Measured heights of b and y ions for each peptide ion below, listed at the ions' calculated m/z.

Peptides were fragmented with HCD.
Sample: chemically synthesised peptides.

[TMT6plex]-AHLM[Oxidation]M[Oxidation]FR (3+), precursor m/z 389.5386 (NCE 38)
[175.119,20] = y1
[219.637,27] = b2^2+
[235.115,1] = y3^2+
[276.179,13] = b3^2+
[301.207,62] = b1
[322.187,12] = y2
[349.696,10] = b4^2+
[438.266,100] = b2
[469.223,4] = y3
[551.350,5] = b3
[616.258,1] = y4

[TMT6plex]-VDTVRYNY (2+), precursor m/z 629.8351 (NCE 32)
[182.081,10] = y1
[296.124,13] = y2
[329.239,27] = b1
[400.745,55] = b5^2+
[444.266,84] = b2
[459.187,4] = y3
[482.277,12] = b6^2+
[539.298,52] = b7^2+
[545.313,59] = b3
[615.289,7] = y4
[644.382,46] = b4
[714.357,9] = y5
[800.483,4] = b5
[815.405,100] = y6
[930.432,50] = y7
[963.546,2] = b6

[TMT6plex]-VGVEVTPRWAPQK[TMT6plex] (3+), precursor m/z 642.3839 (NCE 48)
[301.197,10] = y3^2+
[329.239,42] = b1
[376.276,72] = y1
[386.260,56] = b2
[485.328,45] = b3
[504.334,25] = y2
[534.324,6] = b8^2+
[556.332,6] = y7^2+
[601.387,79] = y3
[614.371,100] = b4
[656.390,4] = y9^2+
[672.424,20] = y4
[711.409,4] = b11^2+
[713.440,29] = b5
[814.487,17] = b6
[858.503,5] = y5
[911.540,4] = b7
[1111.657,2] = y7

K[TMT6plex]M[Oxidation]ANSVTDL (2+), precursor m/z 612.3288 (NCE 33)
[132.102,18] = y1
[247.129,51] = y2
[345.694,48] = b4^2+
[348.177,60] = y3
[389.210,100] = b5^2+
[438.744,24] = b6^2+
[447.245,4] = y4
[489.268,44] = b7^2+
[505.301,69] = b2
[546.781,11] = b8^2+
[576.338,40] = b3
[690.381,49] = b4
[777.413,51] = b5
[876.481,78] = b6
[977.529,8] = b7
[1092.556,8] = b8

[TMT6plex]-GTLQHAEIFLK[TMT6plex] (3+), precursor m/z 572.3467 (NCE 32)
[376.276,24] = y1
[383.724,55] = b5^2+
[388.239,2] = b2
[419.243,44] = b6^2+
[483.764,100] = b7^2+
[489.360,29] = y2
[501.323,8] = b3
[540.306,32] = b8^2+
[543.829,6] = y7^2+
[613.840,9] = b9^2+
[629.382,52] = b4
[636.428,52] = y3
[670.382,2] = b10^2+
[749.512,25] = y4
[766.441,5] = b5
[878.555,28] = y5
[949.592,16] = y6
[966.521,1] = b7
[1086.651,1] = y7

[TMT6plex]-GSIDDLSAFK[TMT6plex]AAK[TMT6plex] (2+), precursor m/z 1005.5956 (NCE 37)
[287.192,9] = b1
[374.224,14] = b2
[376.276,100] = y1
[447.313,36] = y2
[518.350,15] = y3
[590.876,8] = y7^2+
[602.335,31] = b4
[647.418,26] = y8^2+
[704.932,15] = y9^2+
[717.362,60] = b5
[746.924,16] = b10^2+
[817.961,11] = b12^2+
[830.446,11] = b6
[875.608,8] = y4
[917.478,8] = b7
[988.515,8] = b8
[1022.676,11] = y5
[1180.745,12] = y7
[1293.829,16] = y8
[1408.856,9] = y9

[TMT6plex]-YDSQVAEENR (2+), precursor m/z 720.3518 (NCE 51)
[175.119,83] = y1
[289.162,56] = y2
[393.234,30] = b1
[418.204,15] = y3
[508.260,100] = b2
[547.247,6] = y4
[595.292,49] = b3
[618.284,9] = y5
[717.353,5] = y6
[723.351,84] = b4
[822.419,15] = b5
[845.411,2] = y7
[893.457,5] = b6
[932.443,11] = y8
[1047.470,1] = y9

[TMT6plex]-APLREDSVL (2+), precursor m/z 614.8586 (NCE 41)
[132.102,6] = y1
[231.170,6] = y2
[301.207,55] = b1
[334.226,17] = b4^2+
[398.260,8] = b2
[398.748,9] = b5^2+
[456.261,100] = b6^2+
[499.777,19] = b7^2+
[511.344,32] = b3
[549.311,4] = b8^2+
[718.373,4] = y6
[831.457,2] = y7
[928.510,32] = y8
[998.547,3] = b7

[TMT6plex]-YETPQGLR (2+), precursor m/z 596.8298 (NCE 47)
[175.119,100] = y1
[288.203,7] = y2
[345.224,14] = y3
[393.234,48] = b1
[473.283,3] = y4
[522.276,97] = b2
[570.336,31] = y5
[623.324,89] = b3
[671.383,25] = y6
[800.426,10] = y7
[848.435,11] = b5
[905.457,11] = b6